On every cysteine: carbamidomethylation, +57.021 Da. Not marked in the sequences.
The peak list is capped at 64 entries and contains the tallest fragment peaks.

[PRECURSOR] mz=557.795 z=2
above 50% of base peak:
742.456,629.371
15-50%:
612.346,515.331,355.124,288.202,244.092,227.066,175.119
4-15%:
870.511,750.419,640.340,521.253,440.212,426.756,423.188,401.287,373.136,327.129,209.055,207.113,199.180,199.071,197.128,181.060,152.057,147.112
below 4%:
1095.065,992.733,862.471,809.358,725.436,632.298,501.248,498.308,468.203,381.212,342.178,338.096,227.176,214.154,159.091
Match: EDQINNLLR
Estimated confidence: high, 99%
Modifications: none
Elemental formula: C46H79N15O17
Theoretical neutral mass: 1113.5778 Da
Backbone bonds with an ion: 7 of 8
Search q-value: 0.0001
Protein's organism: Caenorhabditis elegans
Observed mass: 1113.575 Da
Assigned peaks:
175.119: y1
199.180: LL-CO internal
227.066: b2-H2O
227.176: LL internal
244.092: DQ internal
288.202: y2
342.178: INN internal
355.124: b3-H2O
373.136: b3
401.287: y3
468.203: b4-H2O
498.308: y4-NH3
515.331: y4
612.346: y5-NH3
629.371: y5
725.436: y6-NH3
742.456: y6
870.511: y7

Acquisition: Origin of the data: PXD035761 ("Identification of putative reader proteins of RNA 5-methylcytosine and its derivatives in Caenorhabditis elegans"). Sample organism: Caenorhabditis elegans. The peptides come from proteins digested with trypsin. Instrument: Q Exactive. The software merged each recognised isotope cluster into one peak at charge 1.